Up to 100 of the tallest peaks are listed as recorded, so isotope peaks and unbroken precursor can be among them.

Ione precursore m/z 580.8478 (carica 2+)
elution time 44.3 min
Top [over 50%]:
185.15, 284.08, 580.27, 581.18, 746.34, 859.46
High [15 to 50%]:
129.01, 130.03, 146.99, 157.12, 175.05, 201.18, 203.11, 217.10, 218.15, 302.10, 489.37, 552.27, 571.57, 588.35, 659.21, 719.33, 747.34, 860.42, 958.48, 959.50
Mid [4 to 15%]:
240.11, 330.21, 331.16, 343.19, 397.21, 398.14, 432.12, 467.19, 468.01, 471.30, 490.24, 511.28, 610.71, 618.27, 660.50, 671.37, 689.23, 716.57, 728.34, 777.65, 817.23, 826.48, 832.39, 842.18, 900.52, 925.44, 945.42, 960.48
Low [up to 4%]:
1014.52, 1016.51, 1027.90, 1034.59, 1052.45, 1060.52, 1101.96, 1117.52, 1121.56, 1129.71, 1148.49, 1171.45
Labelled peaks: y1-H2O at 129.01; y1 at 146.99; a2 at 175.05; b2-H2O at 185.15; b2 at 203.11; b3-H2O at 284.08; b3 at 302.10; y7++ at 330.21; y3 at 331.16; b4-H2O at 397.21; y4 at 432.12; y5 at 489.37; y5 isotope at 490.24; y6 at 588.35; y7 at 659.21; y8-H2O at 728.34; y8 at 746.34; y8 isotope at 747.34; y9 at 859.46; b10-H2O at 925.44; y10 at 958.48; b11 at 1014.52
Matches: {"TTVISAVGTIAK": "99%"}
Modified residues: none | Calculated monoisotopic mass: 1159.6812 Da | Precursor error: -0.2 ppm | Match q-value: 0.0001

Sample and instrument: The sample originates from Xenopus laevis. Sample details: material: egg extract; extract: biotinylated H3.3 N-terminal tail peptide pull-down, streptavidin beads. enzyme=trypsin. MS2 spectra: HCD, acquired on Orbitrap Fusion. The fragment scans are low resolution (about ±0.5 m/z).